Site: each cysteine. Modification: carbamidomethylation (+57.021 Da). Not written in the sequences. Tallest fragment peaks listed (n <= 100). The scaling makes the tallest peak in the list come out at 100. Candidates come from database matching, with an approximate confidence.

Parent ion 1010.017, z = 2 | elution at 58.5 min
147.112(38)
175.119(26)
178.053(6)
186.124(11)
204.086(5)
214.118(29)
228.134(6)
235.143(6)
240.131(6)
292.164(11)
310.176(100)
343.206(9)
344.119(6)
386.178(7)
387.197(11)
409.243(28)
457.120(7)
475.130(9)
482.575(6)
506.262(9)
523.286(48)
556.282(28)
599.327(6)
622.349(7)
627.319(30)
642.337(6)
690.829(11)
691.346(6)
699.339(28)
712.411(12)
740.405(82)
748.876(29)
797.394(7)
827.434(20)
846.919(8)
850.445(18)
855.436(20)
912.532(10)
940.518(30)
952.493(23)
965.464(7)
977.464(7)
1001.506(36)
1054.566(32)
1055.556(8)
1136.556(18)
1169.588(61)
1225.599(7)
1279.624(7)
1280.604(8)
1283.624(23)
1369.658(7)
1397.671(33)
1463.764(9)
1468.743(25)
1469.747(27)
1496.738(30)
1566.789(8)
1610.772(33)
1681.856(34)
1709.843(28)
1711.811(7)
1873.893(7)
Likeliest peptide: DRNGLALSLNDNNVNVYK
Certainty: near certain, 99%
PTMs: none
Theoretical neutral mass: 2018.0181 Da
Explained intensity: 84%
Bond coverage: 15 of 17
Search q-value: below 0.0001
Source protein: Actin-related protein 2/3 complex subunit (DPMN_024500, A0A9D4RBN6)
Residues: 20-37
Species: Dreissena polymorpha
Stretches of unproven order: R2-N3, G4-L5
Peaks accounted for: 147.11 [y1], 186.12 [internal-NV-CO], 214.12 [internal-NV], 228.13 [internal-LN], 292.16 [y2-H2O], 310.18 [y2], 344.12 [internal-NDN], 386.18 [b3], 409.24 [y3], 506.26 [y4-NH3], 523.29 [y4], 556.28 [b5], 599.33 [a6], 622.35 [y5], 627.32 [b6], 690.83 [b13-NH3^2], 699.34 [b13^2], 712.41 [a7], 740.41 [b7], 748.88 [b14^2], 797.39 [b15-NH3^2], 827.43 [b8], 846.92 [b16-NH3^2], 850.45 [y7], 855.44 [b16^2], 940.52 [b9], 952.49 [y17^2], 965.46 [y8], 1001.51 [precursor-NH3^2], 1054.57 [b10], 1169.59 [b11], 1279.62 [y11], 1283.62 [b12], 1397.67 [b13], 1463.76 [y13], 1468.74 [a14], 1469.75 [a14 iso1], 1496.74 [b14], 1610.77 [b15], 1681.86 [a16], 1709.84 [b16]

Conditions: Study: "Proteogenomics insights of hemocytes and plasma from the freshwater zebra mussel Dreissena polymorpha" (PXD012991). Species: Dreissena polymorpha. Protease: trypsin. Tandem mass spectra were obtained on Q Exactive.